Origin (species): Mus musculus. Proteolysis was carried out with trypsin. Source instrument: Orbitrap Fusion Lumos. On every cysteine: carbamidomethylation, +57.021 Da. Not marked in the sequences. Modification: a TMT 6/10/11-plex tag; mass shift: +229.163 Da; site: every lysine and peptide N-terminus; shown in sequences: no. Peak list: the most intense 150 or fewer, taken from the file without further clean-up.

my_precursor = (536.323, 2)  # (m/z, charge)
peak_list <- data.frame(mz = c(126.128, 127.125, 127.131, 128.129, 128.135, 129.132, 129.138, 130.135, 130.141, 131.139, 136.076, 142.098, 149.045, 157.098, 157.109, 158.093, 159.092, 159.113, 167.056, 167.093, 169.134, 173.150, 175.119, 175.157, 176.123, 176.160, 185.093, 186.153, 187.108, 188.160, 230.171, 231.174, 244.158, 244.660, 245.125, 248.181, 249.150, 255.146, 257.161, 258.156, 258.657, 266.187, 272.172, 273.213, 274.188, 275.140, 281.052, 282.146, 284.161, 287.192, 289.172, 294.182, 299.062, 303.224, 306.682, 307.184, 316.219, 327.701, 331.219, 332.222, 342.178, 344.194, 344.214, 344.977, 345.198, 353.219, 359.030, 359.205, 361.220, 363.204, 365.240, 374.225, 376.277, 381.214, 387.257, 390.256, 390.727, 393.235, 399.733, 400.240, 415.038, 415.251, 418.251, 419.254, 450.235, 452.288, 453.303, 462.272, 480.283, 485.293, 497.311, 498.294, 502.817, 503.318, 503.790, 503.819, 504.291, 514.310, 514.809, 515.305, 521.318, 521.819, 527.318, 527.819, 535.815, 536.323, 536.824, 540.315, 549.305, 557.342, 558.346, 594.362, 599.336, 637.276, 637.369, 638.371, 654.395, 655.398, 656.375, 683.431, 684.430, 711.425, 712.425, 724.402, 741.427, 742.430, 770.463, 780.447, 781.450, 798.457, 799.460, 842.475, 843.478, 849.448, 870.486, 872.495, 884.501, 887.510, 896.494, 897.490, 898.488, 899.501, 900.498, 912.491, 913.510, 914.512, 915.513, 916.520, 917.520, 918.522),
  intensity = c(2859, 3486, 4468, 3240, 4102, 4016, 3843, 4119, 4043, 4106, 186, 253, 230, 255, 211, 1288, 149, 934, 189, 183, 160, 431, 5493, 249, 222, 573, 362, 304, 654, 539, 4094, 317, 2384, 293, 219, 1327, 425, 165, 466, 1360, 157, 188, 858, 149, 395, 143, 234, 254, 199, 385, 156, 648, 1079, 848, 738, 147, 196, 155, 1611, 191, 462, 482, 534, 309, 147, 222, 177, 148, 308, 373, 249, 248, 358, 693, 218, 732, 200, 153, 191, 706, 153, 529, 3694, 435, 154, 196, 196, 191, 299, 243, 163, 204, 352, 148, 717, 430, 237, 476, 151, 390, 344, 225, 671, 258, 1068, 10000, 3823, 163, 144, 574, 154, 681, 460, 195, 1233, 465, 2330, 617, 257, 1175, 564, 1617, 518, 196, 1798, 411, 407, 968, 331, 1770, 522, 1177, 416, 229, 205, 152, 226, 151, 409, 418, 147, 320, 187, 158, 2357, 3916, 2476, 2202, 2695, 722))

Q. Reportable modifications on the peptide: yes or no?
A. Modifications to report: none.

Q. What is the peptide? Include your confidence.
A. TSPPVSVR 0.99

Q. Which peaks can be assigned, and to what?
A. {"126.128": "reporter ion", "127.125": "reporter ion", "127.131": "reporter ion", "128.129": "reporter ion", "128.135": "reporter ion", "129.132": "reporter ion", "129.138": "reporter ion", "130.135": "reporter ion", "130.141": "reporter ion", "131.139": "reporter ion", "157.109": "y1-H2O", "158.093": "y1-NH3", "175.119": "y1", "176.123": "y1 13C", "230.171": "cleaved tag", "231.174": "cleaved tag 13C", "257.161": "y2-NH3", "274.188": "y2", "282.146": "internal-SPP", "284.161": "internal-PVS", "294.182": "internal-PPV", "303.224": "a1", "327.701": "y6++", "331.219": "b1", "332.222": "b1 13C", "344.194": "y3-NH3", "345.198": "y3-NH3 13C", "361.220": "y3", "381.214": "internal-SPPV", "390.256": "a2", "400.240": "b2-H2O", "418.251": "b2", "419.254": "b2 13C", "480.283": "internal-PPVSV", "515.305": "b3", "527.318": "p-H2O++", "527.819": "p-H2O++ 13C", "536.323": "p++", "536.824": "p++ 13C", "540.315": "y5-NH3", "557.342": "y5", "558.346": "y5 13C", "637.369": "y6-NH3", "638.371": "y6-NH3 13C", "654.395": "y6", "655.398": "y6 13C", "683.431": "a5", "684.430": "a5 13C", "711.425": "b5", "712.425": "b5 13C", "724.402": "y7-NH3", "741.427": "y7", "742.430": "y7 13C", "770.463": "a6", "780.447": "b6-H2O", "781.450": "b6-H2O 13C", "798.457": "b6", "799.460": "b6 13C"}

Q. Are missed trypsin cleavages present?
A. There are none.